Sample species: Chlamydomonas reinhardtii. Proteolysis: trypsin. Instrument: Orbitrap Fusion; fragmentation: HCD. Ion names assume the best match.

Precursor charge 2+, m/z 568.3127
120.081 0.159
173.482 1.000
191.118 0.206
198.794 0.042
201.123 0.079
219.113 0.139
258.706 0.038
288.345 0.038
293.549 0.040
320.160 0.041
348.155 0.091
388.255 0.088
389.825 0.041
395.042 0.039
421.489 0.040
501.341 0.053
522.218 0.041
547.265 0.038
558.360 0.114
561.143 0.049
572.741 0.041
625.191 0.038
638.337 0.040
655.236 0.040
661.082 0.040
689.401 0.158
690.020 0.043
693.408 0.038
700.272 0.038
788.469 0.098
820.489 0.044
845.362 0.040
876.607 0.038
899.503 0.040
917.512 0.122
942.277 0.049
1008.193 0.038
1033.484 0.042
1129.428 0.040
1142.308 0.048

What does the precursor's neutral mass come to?
The neutral mass is 1134.611 Da, from (m/z − 1.00728) × 2.

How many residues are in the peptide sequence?
It has 11 residues.

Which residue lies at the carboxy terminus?
It is lysine (K).

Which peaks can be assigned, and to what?
m/z 120.08: imm(F)
m/z 191.12: a2
m/z 201.12: y2-NH3
m/z 219.11: b2
m/z 320.16: a3
m/z 348.16: b3
m/z 388.26: y4
m/z 501.34: y5
m/z 558.36: y6
m/z 689.40: y7
m/z 788.47: y8
m/z 899.50: y9-H2O
m/z 917.51: y9

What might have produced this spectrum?
FAEVMGLLGAK (0.99)

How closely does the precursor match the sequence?
That is an error of +0.1 ppm, since the calculated m/z is 568.3126.

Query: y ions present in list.
y4, y5, y6, y7, y8 and y9.

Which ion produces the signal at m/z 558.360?
The annotation at m/z 558.360 is y6, which stands for the last 6 residues (GLLGAK), charge 1+.

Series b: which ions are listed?
b2 and b3.